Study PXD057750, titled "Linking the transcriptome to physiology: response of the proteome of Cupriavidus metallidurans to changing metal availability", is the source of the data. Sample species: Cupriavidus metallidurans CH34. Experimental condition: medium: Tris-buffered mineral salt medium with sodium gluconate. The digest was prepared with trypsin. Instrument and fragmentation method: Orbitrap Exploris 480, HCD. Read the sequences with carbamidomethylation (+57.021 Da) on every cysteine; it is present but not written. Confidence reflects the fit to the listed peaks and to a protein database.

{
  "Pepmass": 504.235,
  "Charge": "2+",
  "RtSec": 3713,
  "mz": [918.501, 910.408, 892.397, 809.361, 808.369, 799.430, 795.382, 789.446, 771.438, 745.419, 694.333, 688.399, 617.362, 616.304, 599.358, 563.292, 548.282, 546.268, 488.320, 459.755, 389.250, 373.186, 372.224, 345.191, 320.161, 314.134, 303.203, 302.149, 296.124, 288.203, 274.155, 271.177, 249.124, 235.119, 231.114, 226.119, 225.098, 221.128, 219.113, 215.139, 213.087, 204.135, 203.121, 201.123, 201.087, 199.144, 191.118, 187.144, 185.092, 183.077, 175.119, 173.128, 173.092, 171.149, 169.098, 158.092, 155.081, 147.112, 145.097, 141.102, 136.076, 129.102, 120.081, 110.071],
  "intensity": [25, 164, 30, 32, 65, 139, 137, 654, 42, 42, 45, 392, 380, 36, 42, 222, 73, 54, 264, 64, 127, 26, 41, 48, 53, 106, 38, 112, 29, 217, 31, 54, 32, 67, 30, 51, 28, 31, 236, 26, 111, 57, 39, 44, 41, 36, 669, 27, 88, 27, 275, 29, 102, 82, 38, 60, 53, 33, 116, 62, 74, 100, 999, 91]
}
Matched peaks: 136.076: Y immonium; 158.092: y1-NH3; 175.119: y1; 185.092: a2; 213.087: b2; 296.124: b3-H2O; 314.134: b3; 546.268: y4-NH3; 563.292: y4; 694.333: y5; 795.382: y6; 892.397: y7-H2O; 910.408: y7
Peptide call: PDTMPQYR, 99%
Modifications: none | Calculated mass: 1006.4542 Da | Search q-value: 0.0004 | Protein match: NADH-quinone oxidoreductase subunit D (nuoD, Q1LPW0)